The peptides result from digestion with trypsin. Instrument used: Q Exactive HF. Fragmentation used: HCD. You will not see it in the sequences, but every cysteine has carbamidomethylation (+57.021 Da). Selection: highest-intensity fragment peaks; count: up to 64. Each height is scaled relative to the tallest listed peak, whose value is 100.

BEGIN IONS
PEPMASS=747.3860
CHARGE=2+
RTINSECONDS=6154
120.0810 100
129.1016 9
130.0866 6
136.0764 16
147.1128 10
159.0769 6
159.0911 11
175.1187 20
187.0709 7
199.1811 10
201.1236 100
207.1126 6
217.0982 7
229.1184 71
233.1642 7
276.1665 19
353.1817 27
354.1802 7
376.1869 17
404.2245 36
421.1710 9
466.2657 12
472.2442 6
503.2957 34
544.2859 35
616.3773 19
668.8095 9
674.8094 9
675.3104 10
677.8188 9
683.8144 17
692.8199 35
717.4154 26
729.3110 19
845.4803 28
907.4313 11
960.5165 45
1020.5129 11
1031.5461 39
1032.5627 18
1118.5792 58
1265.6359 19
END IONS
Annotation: y1+ (175.1187) | y2+ (276.1665) | y3+ (404.2245) | y4+ (503.2957) | y5+ (616.3773) | y7+ (845.4803) | y8+ (960.5165) | y9+ (1031.5461) | y10+ (1118.5792) | b2+ (229.1184) | b3+ (376.1869) | y8-NH3++ (472.2442) | a2+ (201.1236) | internal SA (159.0769) | internal AD (187.0709) | internal FSAD (421.1710) | Imm-F (120.0810)
Putative peptide: DLFSADQTLVQTR
Posterior probability: 0.99
Modifications: none
Monoisotopic mass: 1492.7522 Da
Precursor error: +3.5 ppm
Bonds covered: 10 of 12
Precursor neutral mass: 1492.757 Da